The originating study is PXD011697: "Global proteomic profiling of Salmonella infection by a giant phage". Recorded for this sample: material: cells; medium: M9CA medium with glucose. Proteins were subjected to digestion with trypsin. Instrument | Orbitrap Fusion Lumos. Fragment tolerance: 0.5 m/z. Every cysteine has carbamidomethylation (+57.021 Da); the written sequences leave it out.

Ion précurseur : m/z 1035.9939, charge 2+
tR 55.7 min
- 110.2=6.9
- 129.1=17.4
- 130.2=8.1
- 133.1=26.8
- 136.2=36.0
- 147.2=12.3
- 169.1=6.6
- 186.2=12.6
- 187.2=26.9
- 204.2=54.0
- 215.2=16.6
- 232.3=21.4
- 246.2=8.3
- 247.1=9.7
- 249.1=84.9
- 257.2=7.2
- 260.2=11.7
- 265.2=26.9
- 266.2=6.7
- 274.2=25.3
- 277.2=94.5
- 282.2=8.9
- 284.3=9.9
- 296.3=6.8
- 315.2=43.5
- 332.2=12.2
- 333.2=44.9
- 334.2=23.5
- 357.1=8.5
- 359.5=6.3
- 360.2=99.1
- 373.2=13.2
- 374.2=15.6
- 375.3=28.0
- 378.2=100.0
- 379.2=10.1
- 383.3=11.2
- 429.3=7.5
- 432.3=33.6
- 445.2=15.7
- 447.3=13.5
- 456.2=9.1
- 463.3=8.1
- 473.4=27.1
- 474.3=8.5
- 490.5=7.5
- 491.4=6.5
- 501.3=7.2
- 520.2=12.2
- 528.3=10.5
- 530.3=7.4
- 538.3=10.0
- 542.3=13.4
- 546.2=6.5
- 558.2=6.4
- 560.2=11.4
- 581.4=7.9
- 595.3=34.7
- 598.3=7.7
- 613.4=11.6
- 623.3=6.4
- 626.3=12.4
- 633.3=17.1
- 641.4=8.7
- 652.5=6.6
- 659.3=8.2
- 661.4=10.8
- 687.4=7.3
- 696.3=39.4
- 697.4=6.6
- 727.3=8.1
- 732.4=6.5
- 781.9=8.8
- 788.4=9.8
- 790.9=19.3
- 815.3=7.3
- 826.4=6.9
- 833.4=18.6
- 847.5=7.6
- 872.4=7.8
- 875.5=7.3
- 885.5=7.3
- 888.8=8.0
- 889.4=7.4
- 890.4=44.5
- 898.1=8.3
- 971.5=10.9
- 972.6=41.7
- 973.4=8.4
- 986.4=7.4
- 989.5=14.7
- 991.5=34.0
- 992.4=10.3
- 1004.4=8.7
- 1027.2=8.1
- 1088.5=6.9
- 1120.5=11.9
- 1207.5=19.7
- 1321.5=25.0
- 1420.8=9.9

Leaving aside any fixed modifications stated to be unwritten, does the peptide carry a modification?
No, none.

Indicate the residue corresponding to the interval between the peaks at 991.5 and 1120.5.
The interval measures 129.0 and matches glutamate (E), residue mass 129.0.

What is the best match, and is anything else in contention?
  LYTLCVNSETGHTYVEGK	near certain, 99%

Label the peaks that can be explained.
110.2 Imm-H
129.1 y1-18
136.2 Imm-Y
147.2 y1
186.2 y2-18
204.2 y2
249.1 a2
277.2 b2
315.2 y3-18
333.2 y3
360.2 b3-18
378.2 b3
379.2 b3 M+1
432.3 y4
463.3 a4
473.4 b4-18
474.3 b4-18 M+1
595.3 y5
623.3 a5
633.3 b5-18
652.5 y12-18(2+)
661.4 y12(2+)
696.3 y6
697.4 y6 M+1
732.4 b6-18
790.9 y14(2+)
815.3 y7-18
833.4 y7
872.4 y8-18
890.4 y8
898.1 y16(2+)
991.5 y9
992.4 y9 M+1
1027.2 prec-18(2+)
1120.5 y10
1207.5 y11
1321.5 y12
1420.8 y13

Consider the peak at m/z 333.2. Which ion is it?
Peak at m/z 333.2, assigned y3: the last 3 residues (EGK), charge 1+.